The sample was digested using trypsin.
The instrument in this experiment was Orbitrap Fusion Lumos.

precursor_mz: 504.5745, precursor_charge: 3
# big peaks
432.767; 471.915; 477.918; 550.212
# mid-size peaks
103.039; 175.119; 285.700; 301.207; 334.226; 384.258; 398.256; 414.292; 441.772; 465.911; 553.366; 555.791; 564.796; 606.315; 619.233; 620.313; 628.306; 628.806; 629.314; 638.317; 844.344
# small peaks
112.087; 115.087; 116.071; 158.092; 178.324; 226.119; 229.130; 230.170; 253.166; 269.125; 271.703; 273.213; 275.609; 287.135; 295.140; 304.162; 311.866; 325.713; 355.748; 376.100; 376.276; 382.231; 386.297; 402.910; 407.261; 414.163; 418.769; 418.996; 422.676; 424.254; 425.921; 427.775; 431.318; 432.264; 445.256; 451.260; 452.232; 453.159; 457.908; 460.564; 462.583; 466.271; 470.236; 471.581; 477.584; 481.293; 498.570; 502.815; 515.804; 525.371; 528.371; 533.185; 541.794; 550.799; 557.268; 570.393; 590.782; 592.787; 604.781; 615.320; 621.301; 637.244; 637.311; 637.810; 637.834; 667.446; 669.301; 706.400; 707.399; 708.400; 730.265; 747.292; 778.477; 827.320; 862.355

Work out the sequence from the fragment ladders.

Precursor at m/z 504.5745 and 3+, hence neutral mass 1510.702 Da.

From a start of water plus a proton (19.018), the y ions read from the C-terminal end:
y1 175.119: +156.101 = R
y2 304.162: +129.043 = E
y3 453.159: +148.997 = C(+45.99)
y4 550.212: +97.053 = P
From the last y ion to the intact peptide (MH+): 961.50 = a gap, not read here

b series | from N-terminus | start H+ (1.007):
b1 301.207: +300.200 = A with the terminal +229.16
b2 414.292: +113.085 = L/I
b3 570.393: +156.101 = R
b4 667.446: +97.053 = P

Between the cleavages of b 667.446 and y 550.212, by the precursor mass: 295.06 = a gap, not read here

From these steps alone: (+229.16)-ALRP[295.06]PC(+45.99)ER. L = Leu or Ile.

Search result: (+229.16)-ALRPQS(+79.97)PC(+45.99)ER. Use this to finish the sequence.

- QS(+79.97): calculated 295.057, observed 295.06
Its calculated mass is 1510.699 Da, and the precursor gives 1510.702.

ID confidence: confident, 99%
Annotation: 112.087 is immonium R-NH3, 158.092 is y1-NH3, 175.119 is y1, 226.119 is int. PQ, 230.170 is cleaved tag, 273.213 is a1, 275.609 is y4²⁺, 285.700 is b3²⁺, 287.135 is y2-NH3, 301.207 is b1, 304.162 is y2, 325.713 is b4-NH3²⁺, 334.226 is b4²⁺, 376.100 is int. PC(+45.99)E, 386.297 is a2, 398.256 is b5²⁺, 414.292 is b2, 422.676 is y7-H3PO4²⁺, 432.767 is b6-H3PO4²⁺, 453.159 is y3, 471.915 is parent-H3PO4³⁺, 481.293 is b7-H3PO4²⁺, 498.570 is parent-H2O³⁺, 533.185 is y4-NH3, 550.212 is y4, 553.366 is b3-NH3, 555.791 is b8-H3PO4²⁺, 557.268 is y9-H3PO4²⁺, 570.393 is b3, 604.781 is b8²⁺, 619.233 is y5-H3PO4, 620.313 is b9-H3PO4²⁺, 667.446 is b4, 669.301 is b9²⁺, 747.292 is y6-H3PO4, 778.477 is b5-NH3, 844.344 is y7-H3PO4